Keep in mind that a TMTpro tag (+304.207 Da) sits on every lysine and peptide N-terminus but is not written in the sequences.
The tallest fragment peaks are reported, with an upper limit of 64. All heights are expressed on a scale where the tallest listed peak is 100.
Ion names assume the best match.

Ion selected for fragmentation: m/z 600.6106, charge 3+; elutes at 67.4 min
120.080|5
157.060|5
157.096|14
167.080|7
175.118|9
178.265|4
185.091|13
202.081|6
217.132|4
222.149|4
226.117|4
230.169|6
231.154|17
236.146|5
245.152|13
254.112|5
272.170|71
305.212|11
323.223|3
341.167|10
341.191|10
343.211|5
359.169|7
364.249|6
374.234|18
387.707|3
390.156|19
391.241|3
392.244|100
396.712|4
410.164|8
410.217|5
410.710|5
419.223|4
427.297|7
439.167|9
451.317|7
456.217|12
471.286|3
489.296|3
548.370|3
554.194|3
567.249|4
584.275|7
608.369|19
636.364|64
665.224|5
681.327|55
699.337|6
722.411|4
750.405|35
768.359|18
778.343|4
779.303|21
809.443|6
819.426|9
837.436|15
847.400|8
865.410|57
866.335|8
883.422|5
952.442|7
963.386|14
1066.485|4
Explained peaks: y1 +R at 175.118 | y2 +P at 272.170 | y3 +S[+79.9663] at 439.167 | y4 +D at 554.194 | y6 +PQ at 779.303 | y6^2+ at 390.156 | y7 +S at 866.335 | y8 +P at 963.386 | b1 +S at 392.244 | b2 +P at 489.296 | b3 +F at 636.364 | b4 +N at 750.405 | b5 +S at 837.436 | y3-H3PO4 at 341.191 | y4-H3PO4 at 456.217 | y5-H3PO4 at 584.275 | y5-NH3 at 665.224 | y6-H3PO4 at 681.327 | y6-H3PO4^2+ at 341.167 | y7-H3PO4 at 768.359 | y8-H3PO4 at 865.410 | y9-H3PO4 at 952.442 | y10-H3PO4 at 1066.485 | b2-H2O at 471.286 | b5-H2O at 819.426 | a1 at 364.249 | a3 at 608.369 | a4 at 722.411 | a5 at 809.443 | int(SP-CO) at 157.096 | int(SP-H2O) at 167.080 | int(SP) at 185.091 | int(NS) at 202.081 | int(PQ) at 226.117 | int(PFN) at 359.169 | immonium F at 120.080 | intact tag at 305.212
Call: SPFNSPSPQDS[+79.9663]PR
P(correct): 95%
Calculated mass: 1798.8212 Da
Precursor mass error: -6.2 ppm
Explained intensity: 80%
Cleavages seen: 11 of 12
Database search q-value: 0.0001
Measured neutral mass: 1798.810 Da
Order taken from the database: P8-Q9

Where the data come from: Sample conditions: fraction: 7. Proteolysis: trypsin. The data were collected using HCD fragmentation.